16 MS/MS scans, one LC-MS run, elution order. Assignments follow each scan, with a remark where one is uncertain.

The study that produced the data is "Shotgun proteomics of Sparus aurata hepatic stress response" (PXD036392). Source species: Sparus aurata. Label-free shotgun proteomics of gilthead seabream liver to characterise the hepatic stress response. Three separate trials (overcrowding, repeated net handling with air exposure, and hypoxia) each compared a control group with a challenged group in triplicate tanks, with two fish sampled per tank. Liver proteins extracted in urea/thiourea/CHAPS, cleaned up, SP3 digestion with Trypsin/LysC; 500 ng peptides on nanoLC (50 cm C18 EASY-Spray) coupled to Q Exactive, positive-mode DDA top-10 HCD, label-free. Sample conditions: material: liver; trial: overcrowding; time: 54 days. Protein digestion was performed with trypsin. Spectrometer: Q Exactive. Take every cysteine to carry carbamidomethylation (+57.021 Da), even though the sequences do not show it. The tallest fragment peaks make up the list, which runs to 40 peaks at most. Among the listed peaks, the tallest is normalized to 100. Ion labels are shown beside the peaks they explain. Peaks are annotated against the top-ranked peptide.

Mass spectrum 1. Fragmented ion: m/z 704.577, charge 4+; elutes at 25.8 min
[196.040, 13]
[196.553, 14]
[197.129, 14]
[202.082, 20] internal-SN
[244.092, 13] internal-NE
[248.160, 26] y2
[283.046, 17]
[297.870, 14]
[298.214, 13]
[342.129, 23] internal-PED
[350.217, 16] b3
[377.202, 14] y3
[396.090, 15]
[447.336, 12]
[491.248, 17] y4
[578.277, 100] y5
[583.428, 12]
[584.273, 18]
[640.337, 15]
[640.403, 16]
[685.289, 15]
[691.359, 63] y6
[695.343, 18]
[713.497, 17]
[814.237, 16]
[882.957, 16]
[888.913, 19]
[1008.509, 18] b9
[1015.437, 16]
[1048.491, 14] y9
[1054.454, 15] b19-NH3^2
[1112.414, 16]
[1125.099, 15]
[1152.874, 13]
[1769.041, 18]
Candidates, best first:
1) VLHQGDETKPEDTETSNNEISNETK, 90%
Calculated mass: 2814.2792 Da
Intensity explained: 49%
Source protein: MIA SH3 domain ER export factor 2 (mia2, A0A671XAK7)
Residues: 256-280
Measured neutral mass: 2814.279 Da

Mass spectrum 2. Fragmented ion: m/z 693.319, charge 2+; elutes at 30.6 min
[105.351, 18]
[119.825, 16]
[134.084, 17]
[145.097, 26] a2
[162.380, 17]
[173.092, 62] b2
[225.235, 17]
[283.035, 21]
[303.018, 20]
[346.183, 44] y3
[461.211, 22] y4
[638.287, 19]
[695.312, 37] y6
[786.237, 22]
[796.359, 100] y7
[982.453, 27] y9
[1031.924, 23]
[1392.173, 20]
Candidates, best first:
1) TASGSSVTSFDGNR, 90%
Calculated mass: 1384.6219 Da
Intensity explained: 60%
Source protein: N-myc downstream regulated 1a (NDRG1, A0A671Y858)
Residues: 345-358
Measured neutral mass: 1384.623 Da

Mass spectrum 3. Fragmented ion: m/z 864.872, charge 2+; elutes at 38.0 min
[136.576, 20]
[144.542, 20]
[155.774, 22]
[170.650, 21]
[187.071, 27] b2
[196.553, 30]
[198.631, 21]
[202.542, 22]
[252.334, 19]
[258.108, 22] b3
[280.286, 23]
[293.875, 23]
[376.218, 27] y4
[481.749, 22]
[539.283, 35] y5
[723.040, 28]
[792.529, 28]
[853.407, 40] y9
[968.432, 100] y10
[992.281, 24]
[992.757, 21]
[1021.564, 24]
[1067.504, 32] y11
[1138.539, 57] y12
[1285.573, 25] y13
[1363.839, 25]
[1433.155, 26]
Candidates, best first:
1) GEADAM[Oxidation]AVDGGEAYTAGK, 99%
Calculated mass: 1727.7308 Da
Intensity explained: 46%
Measured neutral mass: 1727.729 Da

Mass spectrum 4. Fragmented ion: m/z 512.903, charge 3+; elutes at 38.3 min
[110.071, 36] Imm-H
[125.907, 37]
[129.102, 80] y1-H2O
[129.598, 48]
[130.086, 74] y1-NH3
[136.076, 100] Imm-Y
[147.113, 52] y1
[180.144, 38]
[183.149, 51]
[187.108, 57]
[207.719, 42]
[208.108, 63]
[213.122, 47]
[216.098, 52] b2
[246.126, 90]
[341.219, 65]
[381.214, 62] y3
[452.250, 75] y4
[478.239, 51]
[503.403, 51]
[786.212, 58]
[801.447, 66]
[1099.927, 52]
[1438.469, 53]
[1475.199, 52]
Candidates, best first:
1) TNQQMHDMVAAYK, 90%
Calculated mass: 1535.6861 Da
Intensity explained: 37%
Source protein: Annexin (ANXA6, A0A671U3G9)
Residues: 120-132
Measured neutral mass: 1535.687 Da

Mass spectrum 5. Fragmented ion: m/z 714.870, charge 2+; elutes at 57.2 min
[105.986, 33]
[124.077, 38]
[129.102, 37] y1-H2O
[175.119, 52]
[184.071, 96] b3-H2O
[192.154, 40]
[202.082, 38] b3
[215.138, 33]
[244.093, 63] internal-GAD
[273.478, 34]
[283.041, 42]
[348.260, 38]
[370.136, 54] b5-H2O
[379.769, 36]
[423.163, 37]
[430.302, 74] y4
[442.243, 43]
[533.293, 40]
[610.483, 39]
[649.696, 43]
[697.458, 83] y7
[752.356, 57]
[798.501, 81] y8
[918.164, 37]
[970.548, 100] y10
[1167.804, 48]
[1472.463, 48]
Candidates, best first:
1) GSGADAGDTPAVLAVK, 90%
Calculated mass: 1427.7256 Da
Intensity explained: 46%
Source protein: Delta-aminolevulinic acid dehydratase (ALAD, A0A671XVW2)
Residues: 108-123
Measured neutral mass: 1427.725 Da

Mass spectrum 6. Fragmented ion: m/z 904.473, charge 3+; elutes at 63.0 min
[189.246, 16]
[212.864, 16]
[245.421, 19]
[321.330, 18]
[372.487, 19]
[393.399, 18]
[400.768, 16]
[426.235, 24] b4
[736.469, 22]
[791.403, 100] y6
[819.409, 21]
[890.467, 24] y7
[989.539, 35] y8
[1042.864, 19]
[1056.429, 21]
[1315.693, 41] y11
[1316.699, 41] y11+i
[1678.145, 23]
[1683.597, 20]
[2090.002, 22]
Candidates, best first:
1) EKPATNTVTPQQTPTQVVPEYQVR, 60%
2) something else, 40%
Measured neutral mass: 2710.397 Da

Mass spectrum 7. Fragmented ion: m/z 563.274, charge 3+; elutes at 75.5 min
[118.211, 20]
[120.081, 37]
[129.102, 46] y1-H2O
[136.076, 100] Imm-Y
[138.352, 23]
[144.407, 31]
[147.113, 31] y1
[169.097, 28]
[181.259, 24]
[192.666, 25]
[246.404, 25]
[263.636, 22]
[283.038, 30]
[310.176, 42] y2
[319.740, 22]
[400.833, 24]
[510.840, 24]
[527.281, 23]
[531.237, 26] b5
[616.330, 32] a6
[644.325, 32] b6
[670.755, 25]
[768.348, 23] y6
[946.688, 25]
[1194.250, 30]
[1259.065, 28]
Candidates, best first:
1) KEDGTLLYDDIDYK, 90%
Calculated mass: 1686.7988 Da
Intensity explained: 42%
Source protein: alcohol dehydrogenase (NADP(+)) (AKR1A1, A0A671UXD9)
Residues: 162-175
Measured neutral mass: 1686.800 Da

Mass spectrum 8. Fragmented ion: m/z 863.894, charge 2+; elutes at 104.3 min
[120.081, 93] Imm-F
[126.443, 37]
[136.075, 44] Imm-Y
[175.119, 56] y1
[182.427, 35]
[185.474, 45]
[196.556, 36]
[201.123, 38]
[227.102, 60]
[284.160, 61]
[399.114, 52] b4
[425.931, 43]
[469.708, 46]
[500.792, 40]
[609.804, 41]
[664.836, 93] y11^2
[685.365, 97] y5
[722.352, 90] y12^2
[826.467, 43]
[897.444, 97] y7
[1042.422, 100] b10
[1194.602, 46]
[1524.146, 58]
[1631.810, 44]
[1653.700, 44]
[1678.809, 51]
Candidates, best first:
1) [Gln->pyro-Glu]-QGDDFAGRPDLYSFR, 90%
Calculated mass: 1725.7747 Da
Intensity explained: 48%
Source protein: Cytochrome P450 1A1 (cyp1a1, O42457)
Residues: 104-118
Measured neutral mass: 1725.773 Da

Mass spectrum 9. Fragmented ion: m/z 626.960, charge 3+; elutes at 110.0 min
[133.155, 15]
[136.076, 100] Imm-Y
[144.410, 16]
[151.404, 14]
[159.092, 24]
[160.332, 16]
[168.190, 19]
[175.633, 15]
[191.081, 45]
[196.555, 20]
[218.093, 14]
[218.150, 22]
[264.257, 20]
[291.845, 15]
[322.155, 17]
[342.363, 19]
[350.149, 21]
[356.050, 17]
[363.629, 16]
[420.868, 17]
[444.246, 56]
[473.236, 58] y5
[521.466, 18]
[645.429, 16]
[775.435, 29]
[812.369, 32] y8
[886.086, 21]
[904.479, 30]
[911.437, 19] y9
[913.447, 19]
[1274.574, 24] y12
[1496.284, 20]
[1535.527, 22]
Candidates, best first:
1) GGVYDITDFVAMHPGGDK, 60%
2) something else, 40%
Measured neutral mass: 1877.858 Da

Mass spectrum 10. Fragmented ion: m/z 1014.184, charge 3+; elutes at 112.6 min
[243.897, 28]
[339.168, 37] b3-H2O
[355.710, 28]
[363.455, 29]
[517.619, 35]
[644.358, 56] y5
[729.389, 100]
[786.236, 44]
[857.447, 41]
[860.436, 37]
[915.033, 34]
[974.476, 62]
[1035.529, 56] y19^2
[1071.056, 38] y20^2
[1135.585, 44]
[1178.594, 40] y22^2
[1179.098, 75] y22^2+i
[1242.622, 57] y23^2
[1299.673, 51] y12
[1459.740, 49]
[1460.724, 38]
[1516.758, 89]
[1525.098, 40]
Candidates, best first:
1) EVQSLQSQALALTQEDAGLAEVDGQQRR, 60%
2) something else, 40%
Measured neutral mass: 3039.530 Da

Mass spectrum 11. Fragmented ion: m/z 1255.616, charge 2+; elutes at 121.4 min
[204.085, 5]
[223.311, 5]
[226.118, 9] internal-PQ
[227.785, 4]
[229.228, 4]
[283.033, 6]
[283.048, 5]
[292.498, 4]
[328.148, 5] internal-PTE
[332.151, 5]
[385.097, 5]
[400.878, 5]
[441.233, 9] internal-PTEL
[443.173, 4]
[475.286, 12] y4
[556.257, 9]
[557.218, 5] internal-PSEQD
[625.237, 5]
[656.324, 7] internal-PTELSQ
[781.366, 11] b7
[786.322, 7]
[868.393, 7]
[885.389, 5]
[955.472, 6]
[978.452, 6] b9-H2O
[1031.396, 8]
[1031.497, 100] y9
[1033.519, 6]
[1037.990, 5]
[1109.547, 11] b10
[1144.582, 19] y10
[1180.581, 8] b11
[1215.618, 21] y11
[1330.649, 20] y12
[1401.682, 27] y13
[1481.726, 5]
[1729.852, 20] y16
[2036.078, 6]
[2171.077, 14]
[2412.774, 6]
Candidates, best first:
1) DPQPTELSQLADALPSEQDTQVK, 90%
Calculated mass: 2509.2184 Da
Intensity explained: 67%
Measured neutral mass: 2509.217 Da

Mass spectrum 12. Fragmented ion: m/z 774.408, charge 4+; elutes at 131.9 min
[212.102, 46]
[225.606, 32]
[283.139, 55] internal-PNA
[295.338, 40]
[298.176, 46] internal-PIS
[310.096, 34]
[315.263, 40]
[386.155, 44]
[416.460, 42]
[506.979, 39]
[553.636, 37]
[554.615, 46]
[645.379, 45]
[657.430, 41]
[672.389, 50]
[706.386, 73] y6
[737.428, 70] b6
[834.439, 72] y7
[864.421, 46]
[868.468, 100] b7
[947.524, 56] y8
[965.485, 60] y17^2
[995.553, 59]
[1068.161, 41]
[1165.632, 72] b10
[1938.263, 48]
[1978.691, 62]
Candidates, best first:
1) ELRPLQMPISPNAYADITHLQPGTLYR, 60%
2) something else, 40%
Measured neutral mass: 3093.603 Da

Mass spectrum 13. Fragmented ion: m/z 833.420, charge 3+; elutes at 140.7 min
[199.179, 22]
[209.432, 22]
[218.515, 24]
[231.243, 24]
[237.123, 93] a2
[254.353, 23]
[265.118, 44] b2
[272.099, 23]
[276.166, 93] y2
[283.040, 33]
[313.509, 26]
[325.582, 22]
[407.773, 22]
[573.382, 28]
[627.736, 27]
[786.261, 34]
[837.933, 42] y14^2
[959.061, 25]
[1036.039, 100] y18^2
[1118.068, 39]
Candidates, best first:
1) TYYPADILTLEAEIRQETDTR, 60%
2) something else, 40%
Measured neutral mass: 2497.238 Da

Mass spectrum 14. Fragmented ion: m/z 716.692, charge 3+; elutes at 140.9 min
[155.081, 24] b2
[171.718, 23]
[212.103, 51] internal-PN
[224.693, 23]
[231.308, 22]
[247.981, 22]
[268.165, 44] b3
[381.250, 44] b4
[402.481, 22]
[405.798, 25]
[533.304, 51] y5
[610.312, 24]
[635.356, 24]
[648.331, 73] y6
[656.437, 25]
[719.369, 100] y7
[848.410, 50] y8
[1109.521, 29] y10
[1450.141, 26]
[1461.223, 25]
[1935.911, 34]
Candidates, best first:
1) PGILLGDEFPNFEADTTVGR, 90%
Calculated mass: 2147.0535 Da
Intensity explained: 61%
Source protein: Peroxiredoxin-6 (prdx6, A0A671V7L5)
Residues: 2-21
Measured neutral mass: 2147.054 Da

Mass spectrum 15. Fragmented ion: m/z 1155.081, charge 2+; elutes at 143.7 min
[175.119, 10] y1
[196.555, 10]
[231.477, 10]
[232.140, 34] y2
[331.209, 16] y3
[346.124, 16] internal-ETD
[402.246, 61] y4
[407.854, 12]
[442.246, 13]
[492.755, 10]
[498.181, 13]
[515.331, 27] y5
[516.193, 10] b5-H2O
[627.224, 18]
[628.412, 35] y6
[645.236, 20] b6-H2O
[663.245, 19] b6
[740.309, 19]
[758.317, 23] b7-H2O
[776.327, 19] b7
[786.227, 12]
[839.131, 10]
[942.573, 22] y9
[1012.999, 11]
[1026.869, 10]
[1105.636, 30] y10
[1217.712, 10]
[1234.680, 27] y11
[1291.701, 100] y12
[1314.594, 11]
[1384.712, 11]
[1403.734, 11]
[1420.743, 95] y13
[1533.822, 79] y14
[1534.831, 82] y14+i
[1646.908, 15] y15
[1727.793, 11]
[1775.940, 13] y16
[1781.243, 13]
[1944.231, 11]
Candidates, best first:
1) STETDEIIEGEYNTVLIAVGR, 99%
Calculated mass: 2308.1434 Da
Intensity explained: 77%
Source protein: thioredoxin-disulfide reductase (NADPH) (TXNRD3, A0A671UZH0)
Residues: 389-409
Measured neutral mass: 2308.147 Da

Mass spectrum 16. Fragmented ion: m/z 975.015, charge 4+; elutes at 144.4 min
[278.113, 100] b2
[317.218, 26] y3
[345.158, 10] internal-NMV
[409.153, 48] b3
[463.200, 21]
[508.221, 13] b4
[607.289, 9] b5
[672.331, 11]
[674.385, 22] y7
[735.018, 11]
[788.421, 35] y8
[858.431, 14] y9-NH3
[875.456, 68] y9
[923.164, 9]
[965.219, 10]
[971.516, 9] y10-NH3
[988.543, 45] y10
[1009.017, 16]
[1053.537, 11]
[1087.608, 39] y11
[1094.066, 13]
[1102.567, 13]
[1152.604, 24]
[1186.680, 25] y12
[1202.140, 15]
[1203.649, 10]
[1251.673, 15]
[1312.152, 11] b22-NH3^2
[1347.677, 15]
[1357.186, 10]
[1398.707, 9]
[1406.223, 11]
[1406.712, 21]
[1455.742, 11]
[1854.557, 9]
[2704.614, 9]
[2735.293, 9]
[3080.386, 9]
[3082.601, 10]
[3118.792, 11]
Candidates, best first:
1) YNMVVVSPILEREELHDTLWNTAVVISNSGNVLGK, 90%
Calculated mass: 3896.0142 Da
Intensity explained: 60%
Source protein: Beta-ureidopropionase (UPB1, A0A671XIF1)
Residues: 158-192
Measured neutral mass: 3896.031 Da